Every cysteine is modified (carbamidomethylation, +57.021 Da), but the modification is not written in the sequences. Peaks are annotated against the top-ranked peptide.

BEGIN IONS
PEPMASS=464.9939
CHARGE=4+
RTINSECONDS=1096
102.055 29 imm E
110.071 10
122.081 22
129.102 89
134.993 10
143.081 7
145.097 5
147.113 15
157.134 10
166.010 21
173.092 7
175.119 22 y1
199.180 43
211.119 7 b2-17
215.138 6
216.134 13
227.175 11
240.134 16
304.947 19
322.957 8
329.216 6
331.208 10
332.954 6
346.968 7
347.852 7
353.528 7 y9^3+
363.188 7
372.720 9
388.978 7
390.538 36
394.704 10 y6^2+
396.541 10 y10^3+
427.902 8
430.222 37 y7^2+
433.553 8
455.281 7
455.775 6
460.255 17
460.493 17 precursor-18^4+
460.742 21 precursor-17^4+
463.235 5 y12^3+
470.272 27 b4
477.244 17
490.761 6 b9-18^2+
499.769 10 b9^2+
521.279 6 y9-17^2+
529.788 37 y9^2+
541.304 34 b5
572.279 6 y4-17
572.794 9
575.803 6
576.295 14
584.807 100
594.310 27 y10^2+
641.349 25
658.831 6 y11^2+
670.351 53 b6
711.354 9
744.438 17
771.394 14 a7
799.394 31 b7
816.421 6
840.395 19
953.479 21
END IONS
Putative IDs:
  ARIEAEEKAAAQERER (confidence 99%)
Modified residues: none; Monoisotopic mass: 1855.9500 Da; Source protein: Caldesmon (CALD1, Q05682); Residues: 293-308; Taxon: Homo sapiens; Neutral mass: 1855.946 Da; Stretches of unproven order: A1-E4, K8-A9, A11-E15

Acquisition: The analysed material came from Homo sapiens. The sample was digested using trypsin. Fragmented using HCD.